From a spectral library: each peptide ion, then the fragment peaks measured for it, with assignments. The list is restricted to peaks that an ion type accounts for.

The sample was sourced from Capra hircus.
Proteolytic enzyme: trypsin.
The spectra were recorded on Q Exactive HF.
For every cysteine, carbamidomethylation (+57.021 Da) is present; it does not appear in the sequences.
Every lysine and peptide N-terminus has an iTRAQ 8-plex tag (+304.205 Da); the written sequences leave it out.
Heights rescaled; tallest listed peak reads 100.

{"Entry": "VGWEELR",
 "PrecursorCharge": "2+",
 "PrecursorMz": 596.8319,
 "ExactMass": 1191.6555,
 "peak_list": [[102.055, 23, "imm E"], [112.087, 19, "imm R-NH3"], [158.092, 29, "y1-NH3+"], [159.091, 47, "imm W"], [175.119, 100, "y1+"], [271.176, 22, "y2-NH3+"], [288.203, 81, "y2+"], [373.149, 8, "int. GWE"], [376.285, 12, "a1+"], [400.221, 4, "y3-NH3+"], [404.277, 46, "b1+"], [417.246, 22, "y3+"], [461.301, 21, "b2+"], [502.189, 5, "int. GWEE"], [546.290, 8, "y4+"], [619.383, 6, "a3+"], [647.382, 10, "b3+"], [715.341, 3, "y5-NH3+"], [732.366, 8, "y5+"], [776.422, 9, "b4+"], [789.391, 27, "y6+"], [905.459, 8, "b5+"]]}
How sure: firm, 99%

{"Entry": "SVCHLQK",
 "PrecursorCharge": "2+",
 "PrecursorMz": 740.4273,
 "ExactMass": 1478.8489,
 "peak_list": [[110.072, 70, "imm H"], [305.209, 26, "whole tag"], [392.241, 100, "b1+"], [451.313, 54, "y1+"], [473.293, 21, "b2-H2O+"], [491.309, 56, "b2+"], [579.368, 34, "y2+"], [623.339, 26, "a3+"], [651.338, 80, "b3+"], [692.460, 31, "y3+"], [760.401, 61, "a4+"], [788.400, 78, "b4+"], [901.484, 47, "b5+"], [1029.536, 28, "b6+"]]}
How sure: firm, 99%

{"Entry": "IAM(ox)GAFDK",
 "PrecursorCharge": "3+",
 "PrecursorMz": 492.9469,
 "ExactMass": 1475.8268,
 "peak_list": [[305.209, 46, "whole tag"], [390.300, 15, "a1+"], [418.293, 72, "b1+"], [451.314, 73, "y1+"], [489.331, 100, "b2+"], [566.341, 47, "y2+"], [629.389, 8, "b4-CH4SO+"], [636.370, 12, "b3+"], [693.388, 35, "b4+"], [713.405, 17, "y3+"]]}
How sure: firm, 99%